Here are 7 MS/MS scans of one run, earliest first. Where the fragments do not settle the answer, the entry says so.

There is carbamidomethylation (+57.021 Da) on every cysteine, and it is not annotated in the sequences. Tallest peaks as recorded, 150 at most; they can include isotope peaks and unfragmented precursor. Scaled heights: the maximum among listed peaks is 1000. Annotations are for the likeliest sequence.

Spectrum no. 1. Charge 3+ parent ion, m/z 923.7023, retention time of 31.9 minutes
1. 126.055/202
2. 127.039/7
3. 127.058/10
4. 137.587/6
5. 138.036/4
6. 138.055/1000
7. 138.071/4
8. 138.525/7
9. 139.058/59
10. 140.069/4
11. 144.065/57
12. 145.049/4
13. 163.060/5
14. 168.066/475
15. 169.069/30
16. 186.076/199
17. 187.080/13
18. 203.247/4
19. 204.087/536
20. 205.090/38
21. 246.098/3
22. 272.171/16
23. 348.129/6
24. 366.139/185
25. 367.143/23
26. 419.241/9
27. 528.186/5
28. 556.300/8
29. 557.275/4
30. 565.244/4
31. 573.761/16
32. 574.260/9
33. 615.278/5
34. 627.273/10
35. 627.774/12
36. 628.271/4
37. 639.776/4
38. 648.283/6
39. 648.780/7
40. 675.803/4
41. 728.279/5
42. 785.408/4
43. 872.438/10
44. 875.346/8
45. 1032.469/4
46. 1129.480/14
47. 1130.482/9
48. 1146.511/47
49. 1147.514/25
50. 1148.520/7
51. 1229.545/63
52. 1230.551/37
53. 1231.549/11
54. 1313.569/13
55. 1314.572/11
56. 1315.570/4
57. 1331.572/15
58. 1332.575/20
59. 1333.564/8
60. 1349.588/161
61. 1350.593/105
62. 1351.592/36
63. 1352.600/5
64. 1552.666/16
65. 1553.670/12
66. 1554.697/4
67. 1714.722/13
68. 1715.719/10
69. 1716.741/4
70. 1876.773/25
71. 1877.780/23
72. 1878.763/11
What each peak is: none made
Suggested sequence: no confident match

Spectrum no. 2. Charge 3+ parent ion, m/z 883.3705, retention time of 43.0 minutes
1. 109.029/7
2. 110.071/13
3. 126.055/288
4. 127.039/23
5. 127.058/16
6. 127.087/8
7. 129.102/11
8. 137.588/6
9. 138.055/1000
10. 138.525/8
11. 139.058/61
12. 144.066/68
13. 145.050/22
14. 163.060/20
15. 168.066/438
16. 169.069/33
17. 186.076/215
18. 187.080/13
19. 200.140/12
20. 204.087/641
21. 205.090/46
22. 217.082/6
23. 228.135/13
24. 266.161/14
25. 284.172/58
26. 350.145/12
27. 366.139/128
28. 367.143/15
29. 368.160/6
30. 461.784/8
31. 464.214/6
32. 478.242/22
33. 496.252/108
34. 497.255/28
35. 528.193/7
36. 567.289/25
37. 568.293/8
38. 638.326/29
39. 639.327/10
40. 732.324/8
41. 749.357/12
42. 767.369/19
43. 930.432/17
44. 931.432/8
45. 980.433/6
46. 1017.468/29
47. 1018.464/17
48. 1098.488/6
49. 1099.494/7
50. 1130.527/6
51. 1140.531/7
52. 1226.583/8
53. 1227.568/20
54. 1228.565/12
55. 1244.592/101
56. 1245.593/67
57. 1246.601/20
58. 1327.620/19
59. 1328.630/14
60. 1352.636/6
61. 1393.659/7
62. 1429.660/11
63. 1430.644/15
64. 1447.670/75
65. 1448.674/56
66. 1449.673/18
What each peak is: 284.172: y2 +HK, 496.252: y4 +PD, 567.289: y5 +A, 638.326: y6 +A, 767.369: y7 +E, 930.432: y8 +Y, 1017.468: y9 +S, 228.135: b2 +NL, 129.102: y1-H2O, 266.161: y2-H2O, 478.242: y4-H2O, 200.140: a2, 138.055: HexNAc fragment oxonium, 144.066: HexNAc fragment oxonium, 168.066: HexNAc-2H2O oxonium, 186.076: HexNAc-H2O oxonium, 204.087: HexNAc oxonium, 366.139: HexHexNAc oxonium, 1244.592: Y0, 1447.670: Y1, 350.145: int PDH, 110.071: imm. H, 139.058: HexNAc fragment oxonium M+1, 169.069: HexNAc-2H2O oxonium M+1, 187.080: HexNAc-H2O oxonium M+1, 205.090: HexNAc oxonium M+1, 367.143: HexHexNAc oxonium M+1, 497.255: y4 M+1, 568.293: y5 M+1, 639.327: y6 M+1, 931.432: y8 M+1, 1018.464: y9 M+1, 1245.593: Y0 M+1, 1246.601: Y0 M+2, 1448.674: Y1 M+1, 1449.673: Y1 M+2
Suggested sequence: NLSYEAAPDHK with an N-glycan of about 1404 Da, composition not settled
Est. probability: 90%

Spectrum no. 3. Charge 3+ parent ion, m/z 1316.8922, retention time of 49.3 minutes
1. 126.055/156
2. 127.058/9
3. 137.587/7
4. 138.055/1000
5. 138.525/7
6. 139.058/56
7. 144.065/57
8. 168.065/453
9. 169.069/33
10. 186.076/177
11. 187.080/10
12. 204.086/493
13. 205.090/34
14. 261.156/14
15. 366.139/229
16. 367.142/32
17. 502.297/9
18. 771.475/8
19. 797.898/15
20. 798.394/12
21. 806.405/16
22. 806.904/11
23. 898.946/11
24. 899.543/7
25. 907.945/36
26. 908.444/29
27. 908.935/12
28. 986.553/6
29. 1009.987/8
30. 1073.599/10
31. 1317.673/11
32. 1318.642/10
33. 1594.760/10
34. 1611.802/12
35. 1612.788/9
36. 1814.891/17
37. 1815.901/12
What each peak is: none made
Suggested sequence: unidentified

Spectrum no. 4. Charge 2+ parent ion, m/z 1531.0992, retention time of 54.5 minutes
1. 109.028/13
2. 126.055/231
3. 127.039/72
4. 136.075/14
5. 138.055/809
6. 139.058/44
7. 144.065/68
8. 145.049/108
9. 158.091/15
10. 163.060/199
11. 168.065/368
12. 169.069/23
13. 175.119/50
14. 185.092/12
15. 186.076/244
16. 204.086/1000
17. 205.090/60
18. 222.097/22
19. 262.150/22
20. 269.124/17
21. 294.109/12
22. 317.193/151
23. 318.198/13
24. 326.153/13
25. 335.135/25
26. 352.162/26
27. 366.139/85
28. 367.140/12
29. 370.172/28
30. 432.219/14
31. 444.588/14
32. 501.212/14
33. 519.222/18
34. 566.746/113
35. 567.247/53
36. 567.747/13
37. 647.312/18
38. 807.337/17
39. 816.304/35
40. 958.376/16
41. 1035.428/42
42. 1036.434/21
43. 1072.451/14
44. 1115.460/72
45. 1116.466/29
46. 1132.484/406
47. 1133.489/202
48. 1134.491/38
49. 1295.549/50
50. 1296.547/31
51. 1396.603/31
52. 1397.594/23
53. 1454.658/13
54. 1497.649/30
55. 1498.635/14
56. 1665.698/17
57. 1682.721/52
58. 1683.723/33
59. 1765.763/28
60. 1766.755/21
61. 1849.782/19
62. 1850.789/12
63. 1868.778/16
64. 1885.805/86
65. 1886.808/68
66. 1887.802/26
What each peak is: 175.119: y1 +R, 317.193: y3 +AA, 432.219: y4 +D, 647.312: y6 +SQ, 807.337: y7 +C, 1035.428: y9 +PM, 1132.484: y10 +P, 566.746: y10++, 1295.549: y11 +Y, 1396.603: y12 +T, 1497.649: y13 +T, 1115.460: y10-NH3, 269.124: b3-H2O, 370.172: b4-H2O, 158.091: a2, 138.055: HexNAc fragment oxonium, 144.065: HexNAc fragment oxonium, 168.065: HexNAc-2H2O oxonium, 186.076: HexNAc-H2O oxonium, 204.086: HexNAc oxonium, 366.139: HexHexNAc oxonium, 1682.721: Y0, 1885.805: Y1, 326.153: int PPM, 136.075: imm. Y, 139.058: HexNAc fragment oxonium M+1, 169.069: HexNAc-2H2O oxonium M+1, 205.090: HexNAc oxonium M+1, 318.198: y3 M+1, 367.140: HexHexNAc oxonium M+1, 567.247: y10++ M+1, 567.747: y10++ M+2, 1036.434: y9 M+1, 1116.466: y10-NH3 M+1, 1133.489: y10 M+1, 1134.491: y10 M+2, 1296.547: y11 M+1, 1683.723: Y0 M+1, 1886.808: Y1 M+1, 1887.802: Y1 M+2
Suggested sequence: N(+1378.48)ATTYPPMCSQDAAR
Est. probability: 90%
Mods: an N-glycan of composition HexNAc2Hex6 on N1

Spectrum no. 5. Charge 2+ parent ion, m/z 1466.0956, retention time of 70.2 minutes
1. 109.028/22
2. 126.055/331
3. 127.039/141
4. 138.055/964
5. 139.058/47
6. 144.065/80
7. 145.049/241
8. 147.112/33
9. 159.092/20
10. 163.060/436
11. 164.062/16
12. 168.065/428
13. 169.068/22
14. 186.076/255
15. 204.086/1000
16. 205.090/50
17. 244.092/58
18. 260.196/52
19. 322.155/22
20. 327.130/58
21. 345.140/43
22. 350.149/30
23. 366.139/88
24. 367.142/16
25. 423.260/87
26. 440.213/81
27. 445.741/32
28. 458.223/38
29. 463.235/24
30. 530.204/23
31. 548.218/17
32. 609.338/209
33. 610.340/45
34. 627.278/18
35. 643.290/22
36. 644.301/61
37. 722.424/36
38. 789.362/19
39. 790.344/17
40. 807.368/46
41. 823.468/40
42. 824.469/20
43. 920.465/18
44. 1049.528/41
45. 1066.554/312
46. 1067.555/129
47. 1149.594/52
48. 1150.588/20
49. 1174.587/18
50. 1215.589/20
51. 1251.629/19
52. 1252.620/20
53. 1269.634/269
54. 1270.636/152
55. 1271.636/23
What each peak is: 147.112: y1 +K, 260.196: y2 +L, 423.260: y3 +Y, 609.338: y4 +W, 722.424: y5 +I, 823.468: y6 +T, 244.092: b2 +NE, 345.140: b3 +T, 458.223: b4 +I, 644.301: b5 +W, 807.368: b6 +Y, 327.130: b3-H2O, 440.213: b4-H2O, 627.278: b5-NH3, 789.362: b6-H2O, 790.344: b6-NH3, 138.055: HexNAc fragment oxonium, 144.065: HexNAc fragment oxonium, 168.065: HexNAc-2H2O oxonium, 186.076: HexNAc-H2O oxonium, 204.086: HexNAc oxonium, 366.139: HexHexNAc oxonium, 1066.554: Y0, 1269.634: Y1, 322.155: int WY-CO, 350.149: int WY, 463.235: int IWY, 159.092: imm. W, 139.058: HexNAc fragment oxonium M+1, 169.068: HexNAc-2H2O oxonium M+1, 205.090: HexNAc oxonium M+1, 367.142: HexHexNAc oxonium M+1, 610.340: y4 M+1, 824.469: y6 M+1, 1067.555: Y0 M+1, 1270.636: Y1 M+1, 1271.636: Y1 M+2
Suggested sequence: N(+1864.63)ETIWYLK
Est. probability: 90%
Mods: an N-glycan of composition HexNAc2Hex9 on N1

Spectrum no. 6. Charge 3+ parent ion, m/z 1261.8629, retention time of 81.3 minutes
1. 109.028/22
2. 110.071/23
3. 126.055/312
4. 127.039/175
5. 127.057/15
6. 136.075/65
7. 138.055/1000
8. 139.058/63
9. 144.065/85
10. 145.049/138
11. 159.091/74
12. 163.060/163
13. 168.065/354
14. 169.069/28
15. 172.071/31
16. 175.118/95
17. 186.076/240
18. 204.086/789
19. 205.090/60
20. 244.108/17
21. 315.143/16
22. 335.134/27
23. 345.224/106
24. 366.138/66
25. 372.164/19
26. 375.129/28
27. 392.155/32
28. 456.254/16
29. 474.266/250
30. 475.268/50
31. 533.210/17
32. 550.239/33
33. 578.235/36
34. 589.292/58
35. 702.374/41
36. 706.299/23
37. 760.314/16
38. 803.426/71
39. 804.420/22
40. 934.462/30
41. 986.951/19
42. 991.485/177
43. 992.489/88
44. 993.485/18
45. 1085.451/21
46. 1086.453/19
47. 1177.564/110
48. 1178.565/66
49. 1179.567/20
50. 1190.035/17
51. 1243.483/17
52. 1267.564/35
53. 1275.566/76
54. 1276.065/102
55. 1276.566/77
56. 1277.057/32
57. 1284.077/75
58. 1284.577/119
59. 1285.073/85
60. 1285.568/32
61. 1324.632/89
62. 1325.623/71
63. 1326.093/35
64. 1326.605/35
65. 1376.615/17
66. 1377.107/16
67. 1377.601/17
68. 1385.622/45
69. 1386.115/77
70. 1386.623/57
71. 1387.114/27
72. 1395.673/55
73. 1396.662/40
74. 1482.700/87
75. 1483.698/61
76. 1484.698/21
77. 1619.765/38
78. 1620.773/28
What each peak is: 175.118: y1 +R, 345.224: y3 +GI, 474.266: y4 +E, 589.292: y5 +D, 702.374: y6 +L, 803.426: y7 +T, 934.462: y8 +M, 991.485: y9 +G, 1177.564: y10 +W, 1324.632: y11 +F, 1395.673: y12 +A, 1482.700: y13 +S, 1619.765: y14 +H, 172.071: b2 +GN, 335.134: b3 +Y, 392.155: b4 +G, 578.235: b5 +W, 706.299: b6 +Q, 1085.451: b10, 456.254: y4-H2O, 986.951: y18-NH3++, 1190.035: y21-NH3++, 375.129: b4-NH3, 550.239: a5, 138.055: HexNAc fragment oxonium, 144.065: HexNAc fragment oxonium, 168.065: HexNAc-2H2O oxonium, 186.076: HexNAc-H2O oxonium, 204.086: HexNAc oxonium, 366.138: HexHexNAc oxonium, 1284.077: Y0++, 1385.622: Y1++, 244.108: int GW, 315.143: int WQ, 372.164: int GWQ, 110.071: imm. H, 136.075: imm. Y, 159.091: imm. W, 139.058: HexNAc fragment oxonium M+1, 169.069: HexNAc-2H2O oxonium M+1, 205.090: HexNAc oxonium M+1, 475.268: y4 M+1, 992.489: y9 M+1, 993.485: y9 M+2, 1086.453: b10 M+1, 1178.565: y10 M+1, 1179.567: y10 M+2, 1284.577: Y0++ M+1, 1285.073: Y0++ M+2, 1285.568: Y0++ M+3, 1386.115: Y1++ M+1, 1386.623: Y1++ M+2, 1387.114: Y1++ M+3, 1483.698: y13 M+1, 1484.698: y13 M+2, 1620.773: y14 M+1
Suggested sequence: GNYGWQAGN(+1216.42)HSAFWGMTLDEGIR
Est. probability: 90%
Mods: an N-glycan of composition HexNAc2Hex5 on N9

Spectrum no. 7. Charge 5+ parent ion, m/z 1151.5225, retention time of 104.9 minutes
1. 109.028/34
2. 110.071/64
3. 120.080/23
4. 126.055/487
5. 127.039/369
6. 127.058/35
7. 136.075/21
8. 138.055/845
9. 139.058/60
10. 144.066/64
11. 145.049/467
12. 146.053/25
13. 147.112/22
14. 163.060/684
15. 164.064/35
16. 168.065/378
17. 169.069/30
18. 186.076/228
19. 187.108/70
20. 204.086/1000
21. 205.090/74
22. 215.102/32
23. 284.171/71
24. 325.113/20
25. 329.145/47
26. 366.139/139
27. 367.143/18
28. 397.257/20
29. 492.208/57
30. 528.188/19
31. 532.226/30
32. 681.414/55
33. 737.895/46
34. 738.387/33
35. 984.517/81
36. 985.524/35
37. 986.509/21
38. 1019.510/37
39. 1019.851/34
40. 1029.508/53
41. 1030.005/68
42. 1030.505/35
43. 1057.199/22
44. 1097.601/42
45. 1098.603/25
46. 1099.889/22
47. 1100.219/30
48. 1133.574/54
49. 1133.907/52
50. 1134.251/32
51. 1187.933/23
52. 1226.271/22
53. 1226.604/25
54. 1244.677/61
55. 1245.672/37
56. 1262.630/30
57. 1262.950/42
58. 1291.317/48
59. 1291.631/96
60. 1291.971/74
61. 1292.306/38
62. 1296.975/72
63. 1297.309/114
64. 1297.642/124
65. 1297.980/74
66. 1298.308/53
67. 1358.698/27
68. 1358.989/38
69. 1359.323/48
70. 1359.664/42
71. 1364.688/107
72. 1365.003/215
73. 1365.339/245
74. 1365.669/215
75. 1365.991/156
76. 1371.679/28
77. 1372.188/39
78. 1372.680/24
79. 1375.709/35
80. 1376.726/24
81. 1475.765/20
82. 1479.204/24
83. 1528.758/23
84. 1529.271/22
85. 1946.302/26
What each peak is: 147.112: y1 +K, 284.171: y2 +H, 397.257: y3 +L, 681.414: y6 +RGA, 984.517: y9 +STD, 1097.601: y10 +I, 1244.677: y11 +F, 1375.709: y12 +M, 737.895: y13++ +V, 1029.508: y18++, 1371.679: y24++, 215.102: b2 +DV, 329.145: b3 +N, 492.208: b4 +Y, 1358.698: y12-NH3, 187.108: a2, 138.055: HexNAc fragment oxonium, 144.066: HexNAc fragment oxonium, 168.065: HexNAc-2H2O oxonium, 186.076: HexNAc-H2O oxonium, 204.086: HexNAc oxonium, 366.139: HexHexNAc oxonium, 528.188: Hex2HexNAc oxonium, 1296.975: Y0+++, 1364.688: Y1+++, 110.071: imm. H, 120.080: imm. F, 136.075: imm. Y, 139.058: HexNAc fragment oxonium M+1, 169.069: HexNAc-2H2O oxonium M+1, 205.090: HexNAc oxonium M+1, 367.143: HexHexNAc oxonium M+1, 985.524: y9 M+1, 1030.005: y18++ M+1, 1030.505: y18++ M+2, 1098.603: y10 M+1, 1245.672: y11 M+1, 1297.309: Y0+++ M+1, 1297.642: Y0+++ M+2, 1297.980: Y0+++ M+3, 1372.188: y24++ M+1, 1372.680: y24++ M+2
Suggested sequence: DVN(+1864.63)YTQIVVDRTQALDGTFYDVMFISTDRGALHK
Est. probability: 90%
Mods: an N-glycan of composition HexNAc2Hex9 on N3

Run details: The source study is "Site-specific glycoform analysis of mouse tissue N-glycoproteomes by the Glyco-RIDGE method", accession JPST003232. Biological source: Mus musculus. The study maps site-specific N-glycoforms across six mouse tissues (kidney, liver, pancreas, spleen, stomach, testis) to compare glycan heterogeneity between tissues. It uses an MS1-based glycopeptide detection method (Glyco-RIDGE). Glycopeptides were desialylated and some were fractionated on reversed-phase (ODS) before LC-MS. The sample: material: kidney. Protease used: trypsin. Recorded on LTQ Orbitrap Velos.